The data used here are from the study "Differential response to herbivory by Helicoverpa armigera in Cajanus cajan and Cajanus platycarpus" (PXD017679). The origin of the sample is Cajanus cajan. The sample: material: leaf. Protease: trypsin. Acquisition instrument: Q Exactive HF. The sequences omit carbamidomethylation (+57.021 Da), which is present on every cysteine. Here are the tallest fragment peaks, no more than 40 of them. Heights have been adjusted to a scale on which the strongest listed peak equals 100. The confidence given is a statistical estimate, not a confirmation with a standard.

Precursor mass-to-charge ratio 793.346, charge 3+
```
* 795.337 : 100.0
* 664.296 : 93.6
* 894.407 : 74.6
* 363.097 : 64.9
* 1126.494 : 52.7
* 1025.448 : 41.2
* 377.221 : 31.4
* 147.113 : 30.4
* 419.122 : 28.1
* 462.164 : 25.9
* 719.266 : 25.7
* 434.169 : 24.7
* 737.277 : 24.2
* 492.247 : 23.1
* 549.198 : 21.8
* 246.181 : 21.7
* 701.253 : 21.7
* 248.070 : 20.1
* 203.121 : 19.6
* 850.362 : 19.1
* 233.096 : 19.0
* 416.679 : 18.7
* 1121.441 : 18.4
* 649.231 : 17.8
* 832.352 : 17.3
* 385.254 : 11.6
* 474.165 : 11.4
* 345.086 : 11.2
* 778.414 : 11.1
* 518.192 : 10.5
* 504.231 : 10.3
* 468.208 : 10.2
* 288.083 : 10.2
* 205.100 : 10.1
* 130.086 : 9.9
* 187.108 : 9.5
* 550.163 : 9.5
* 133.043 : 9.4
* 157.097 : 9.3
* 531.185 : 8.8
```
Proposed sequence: CSDVSSTIDSSLTMVMGDDMVK, high
Elemental formula: C94H160N24O39S4; Matched intensity: 84%; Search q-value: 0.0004; Protein: Glyceraldehyde-3-phosphate dehydrogenase (KK1_019487, A0A151TCW6); Protein positions: 369-390; Order taken from the database: C1-S2, S6-T7, D9-L12, G17-D18
Peak labels:
y_1	147.113
y_2	246.181
y_3	377.221
y_4	492.247
y_6	664.296
y_7	795.337
y_8	894.407
y_9	1025.448
y_10	1126.494
b_2	248.070
b_3	363.097
b_4	462.164
b_5	549.198
b_7	737.277
b_8	850.362
y_1-NH3	130.086
b_3-H2O	345.086
b_5-H2O	531.185
b_7-H2O	719.266
b_8-H2O	832.352
b_11-H2O	1121.441
a_1	133.043
a_4	434.169
int. VS	187.108
int. TM-CO	205.100
int. TM	233.096
int. GDD	288.083
int. MGDD	419.122